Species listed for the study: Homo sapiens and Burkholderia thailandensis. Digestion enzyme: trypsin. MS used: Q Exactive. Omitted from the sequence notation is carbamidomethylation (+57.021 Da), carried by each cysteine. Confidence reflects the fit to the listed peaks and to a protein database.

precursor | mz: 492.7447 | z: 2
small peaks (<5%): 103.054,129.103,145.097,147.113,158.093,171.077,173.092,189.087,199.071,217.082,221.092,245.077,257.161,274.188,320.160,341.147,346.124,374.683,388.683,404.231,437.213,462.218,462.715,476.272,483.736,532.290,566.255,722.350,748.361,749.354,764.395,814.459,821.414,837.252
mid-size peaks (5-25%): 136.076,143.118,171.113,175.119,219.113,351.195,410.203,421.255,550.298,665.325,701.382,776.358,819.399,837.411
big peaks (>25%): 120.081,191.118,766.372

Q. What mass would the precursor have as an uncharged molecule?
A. Taking the proton mass 1.00728 off the m/z and then multiplying by 2 gives 983.475 Da.

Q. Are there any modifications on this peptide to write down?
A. No, nothing to report.

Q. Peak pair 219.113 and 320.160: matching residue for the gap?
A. The spacing of 101.047 matches threonine (T), whose residue mass is 101.048.

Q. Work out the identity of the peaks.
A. 175.119 y1 +R, 274.188 y2 +V, 421.255 y3 +F, 550.298 y4 +E, 665.325 y5 +D, 766.372 y6 +T, 837.411 y7 +A, 219.113 b2 +FA, 320.160 b3 +T, 158.093 y1-NH3, 257.161 y2-NH3, 404.231 y3-NH3, 532.290 y4-H2O, 748.361 y6-H2O, 374.683 y6-H2O 2+, 819.399 y7-H2O, 410.203 y7-H2O 2+, 191.118 a2, 483.736 parent-H2O 2+, 145.097 int AT-CO, 173.092 int AT, 189.087 int TD-CO, 199.071 int TD-H2O, 217.082 int TD, 245.077 int DE, 346.124 int TDE, 120.081 imm(F)

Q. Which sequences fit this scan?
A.
1) FATDEFVR - 99%

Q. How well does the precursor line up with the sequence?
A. Taking 492.7429 as the calculated m/z, the error equals +3.7 ppm.

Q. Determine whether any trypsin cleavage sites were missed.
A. No site was missed.